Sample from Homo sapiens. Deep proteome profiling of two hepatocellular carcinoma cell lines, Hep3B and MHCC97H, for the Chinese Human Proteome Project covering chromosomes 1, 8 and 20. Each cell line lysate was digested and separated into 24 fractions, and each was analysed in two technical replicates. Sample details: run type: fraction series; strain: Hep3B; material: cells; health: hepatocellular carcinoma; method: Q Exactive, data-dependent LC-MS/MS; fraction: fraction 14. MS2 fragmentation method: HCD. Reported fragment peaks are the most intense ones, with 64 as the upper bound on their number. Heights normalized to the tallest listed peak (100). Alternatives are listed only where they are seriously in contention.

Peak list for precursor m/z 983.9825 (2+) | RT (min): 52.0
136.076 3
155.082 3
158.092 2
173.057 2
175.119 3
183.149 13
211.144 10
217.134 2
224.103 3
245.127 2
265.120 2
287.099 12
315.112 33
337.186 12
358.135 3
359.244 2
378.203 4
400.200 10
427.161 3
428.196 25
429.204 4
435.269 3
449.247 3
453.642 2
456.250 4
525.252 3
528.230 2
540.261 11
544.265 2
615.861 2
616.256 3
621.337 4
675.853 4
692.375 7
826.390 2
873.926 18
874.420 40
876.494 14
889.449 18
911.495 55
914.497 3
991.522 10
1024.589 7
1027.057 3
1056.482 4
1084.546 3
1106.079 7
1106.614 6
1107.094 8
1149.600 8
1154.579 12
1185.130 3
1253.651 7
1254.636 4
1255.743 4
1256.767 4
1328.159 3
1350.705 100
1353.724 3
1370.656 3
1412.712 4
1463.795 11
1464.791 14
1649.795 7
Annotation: y1 +R at 175.119; y3 +FI at 435.269; y5 +GE at 621.337; y6 +A at 692.375; y8 +AL at 876.494; y9 +D at 991.522; y10 +Y at 1154.579; y11 +V at 1253.651; y12 +P at 1350.705; y12(2+) at 675.853; y13 +L at 1463.795; y16(2+) +PGC(+57.02) at 889.449; y1-NH3 at 158.092; int PGC(+57.02) at 315.112; int PGC(+57.02)L at 428.196; int PGC(+57.02)LP at 525.252; immonium Y at 136.076; y13 M+1 at 1464.791
Possible sequences: {"(+42.01)-M(+15.99)PGC(+57.02)LPVYDALAGEFIR": "good, 90%"}
Modified residues: acetylation on the N-terminus, oxidation on M1 and carbamidomethylation on C4; Monoisotopic mass: 1965.9329 Da; Share of listed intensity explained: 47%; Cleavages seen: 11 of 16; Taxon: Homo sapiens; Precursor neutral mass: 1965.950 Da; Order not fixed by the main ion series: P2-C4, A10-L11, G13-E14, F15-I16